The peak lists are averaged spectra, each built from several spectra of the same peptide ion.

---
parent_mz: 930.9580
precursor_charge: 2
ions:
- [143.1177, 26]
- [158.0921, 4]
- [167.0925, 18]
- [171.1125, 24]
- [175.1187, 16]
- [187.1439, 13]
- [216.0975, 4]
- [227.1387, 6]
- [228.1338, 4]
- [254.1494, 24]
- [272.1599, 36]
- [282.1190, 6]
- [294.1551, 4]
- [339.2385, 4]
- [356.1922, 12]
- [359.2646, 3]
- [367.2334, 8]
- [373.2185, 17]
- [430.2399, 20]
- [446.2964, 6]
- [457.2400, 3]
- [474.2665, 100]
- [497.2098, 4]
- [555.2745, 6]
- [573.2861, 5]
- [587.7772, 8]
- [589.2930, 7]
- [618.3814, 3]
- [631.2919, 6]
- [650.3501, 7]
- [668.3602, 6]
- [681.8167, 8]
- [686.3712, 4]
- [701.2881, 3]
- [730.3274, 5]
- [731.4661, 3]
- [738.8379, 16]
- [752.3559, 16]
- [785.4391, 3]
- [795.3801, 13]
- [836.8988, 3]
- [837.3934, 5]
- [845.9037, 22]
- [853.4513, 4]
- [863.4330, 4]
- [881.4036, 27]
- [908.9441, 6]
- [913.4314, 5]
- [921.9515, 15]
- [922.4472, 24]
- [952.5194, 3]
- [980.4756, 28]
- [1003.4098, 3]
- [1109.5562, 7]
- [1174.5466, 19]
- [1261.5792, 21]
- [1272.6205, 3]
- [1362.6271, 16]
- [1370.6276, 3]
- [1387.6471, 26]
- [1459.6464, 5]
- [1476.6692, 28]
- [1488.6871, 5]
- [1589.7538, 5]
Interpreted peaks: 175.1187 is y1, 373.2185 is y3, 474.2665 is y4, 589.2930 is y5, 752.3559 is y6, 881.4036 is y7, 980.4756 is y8, 1174.5466 is y9, 587.7772 is y9^2+, 1261.5792 is y10, 631.2919 is y10^2+, 1362.6271 is y11, 681.8167 is y11^2+, 1476.6692 is y12, 738.8379 is y12^2+, 1589.7538 is y13, 795.3801 is y13^2+, 845.9037 is y14^2+, 171.1125 is b2, 272.1599 is b3, 1109.5562 is b10, 1272.6205 is b11, 1387.6471 is b12, 1488.6871 is b13, 158.0921 is y1-17, 356.1922 is y3-17, 457.2400 is y4-17, 1459.6464 is y12-17, 730.3274 is y12-17^2+, 836.8988 is y14-18^2+, 837.3934 is y14-17^2+, 254.1494 is b3-18, 367.2334 is b4-18, 863.4330 is b8-18, 1370.6276 is b12-17, 143.1177 is a2, 921.9515 is prec-18^2+, 922.4472 is prec-17^2+, 216.0975 is internal NT, 228.1338 is internal IN, 282.1190 is internal SH(+57.02), 294.1551 is internal H(+57.02)V, 497.2098 is internal NTSH(+57.02)
Best candidate: GITINTSH(+57.02)VEYDTPTR [99%]
Mods: carbamidomethylation on H8
Bond coverage: 13 of 15
Order not shown by the fragments: G1-I2, P14-T15

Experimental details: Biological source: Escherichia coli. Fragmented using HCD.